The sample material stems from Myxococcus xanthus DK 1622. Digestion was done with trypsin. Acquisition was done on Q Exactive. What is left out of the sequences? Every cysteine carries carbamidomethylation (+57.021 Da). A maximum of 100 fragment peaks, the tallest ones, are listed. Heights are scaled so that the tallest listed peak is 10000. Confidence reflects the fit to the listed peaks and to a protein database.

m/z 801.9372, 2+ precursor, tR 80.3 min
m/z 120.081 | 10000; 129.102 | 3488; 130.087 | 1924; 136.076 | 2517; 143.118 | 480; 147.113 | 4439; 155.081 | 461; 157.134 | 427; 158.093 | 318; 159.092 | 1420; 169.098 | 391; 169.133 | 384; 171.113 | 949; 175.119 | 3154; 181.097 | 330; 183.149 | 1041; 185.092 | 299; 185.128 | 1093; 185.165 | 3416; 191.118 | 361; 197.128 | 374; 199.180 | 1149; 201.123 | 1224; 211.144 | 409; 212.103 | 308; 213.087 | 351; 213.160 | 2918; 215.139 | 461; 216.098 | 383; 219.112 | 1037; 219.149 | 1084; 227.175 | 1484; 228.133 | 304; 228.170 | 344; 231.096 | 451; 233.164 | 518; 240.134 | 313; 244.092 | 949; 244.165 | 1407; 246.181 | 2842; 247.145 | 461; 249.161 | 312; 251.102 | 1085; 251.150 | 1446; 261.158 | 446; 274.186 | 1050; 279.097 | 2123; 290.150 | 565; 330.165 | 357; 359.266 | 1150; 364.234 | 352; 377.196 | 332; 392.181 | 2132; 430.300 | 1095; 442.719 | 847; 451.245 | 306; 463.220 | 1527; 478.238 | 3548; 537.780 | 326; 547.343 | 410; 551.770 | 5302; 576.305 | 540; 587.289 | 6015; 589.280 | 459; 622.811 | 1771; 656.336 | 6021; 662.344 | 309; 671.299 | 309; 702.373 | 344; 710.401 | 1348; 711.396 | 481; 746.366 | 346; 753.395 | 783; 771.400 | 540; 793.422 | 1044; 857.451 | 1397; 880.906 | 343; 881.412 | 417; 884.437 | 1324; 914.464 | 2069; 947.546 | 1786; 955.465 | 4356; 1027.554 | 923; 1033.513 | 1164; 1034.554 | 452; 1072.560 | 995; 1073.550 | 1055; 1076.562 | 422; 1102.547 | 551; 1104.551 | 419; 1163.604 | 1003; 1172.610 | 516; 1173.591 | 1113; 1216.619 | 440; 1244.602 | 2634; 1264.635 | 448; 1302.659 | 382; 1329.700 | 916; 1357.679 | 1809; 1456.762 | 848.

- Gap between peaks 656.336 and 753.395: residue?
  A difference of 97.059 is observed; it matches proline (P), residue mass 97.053.

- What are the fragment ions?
  y1 +K: 147.113
y2 +V: 246.181
y3 +L: 359.266
y4 +A: 430.300
y9: 947.546
b6: 656.336
b7 +P: 753.395
b7 2+: 377.196
b8 +M: 884.437
b8 2+: 442.719
b9 +A: 955.465
b9 2+: 478.238
b10 +F: 1102.547
b10 2+: 551.770
b11 +A: 1173.591
b11 2+: 587.289
b12 +A: 1244.602
b12 2+: 622.811
b13 +L: 1357.679
b14 +V: 1456.762
y1-H2O: 129.102
y1-NH3: 130.087
y2-H2O: 228.170
a12: 1216.619
a13: 1329.700
precursor-NH3 2+: 793.422
internal-AL-CO: 157.134
internal-DP-CO: 185.092
internal-AL: 185.128
internal-LV-CO: 185.165
internal-AF-CO: 191.118
internal-DP: 213.087
internal-LV: 213.160
internal-AF: 219.112
internal-AFA: 290.150
internal-PMAFAA: 589.280
imm F: 120.081

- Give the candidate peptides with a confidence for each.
  RLEAADPMAFAALVK, probability 99%

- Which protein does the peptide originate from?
  Transcriptional regulator, AraC family (MXAN_0631, Q1DEM4), residues 26 to 40.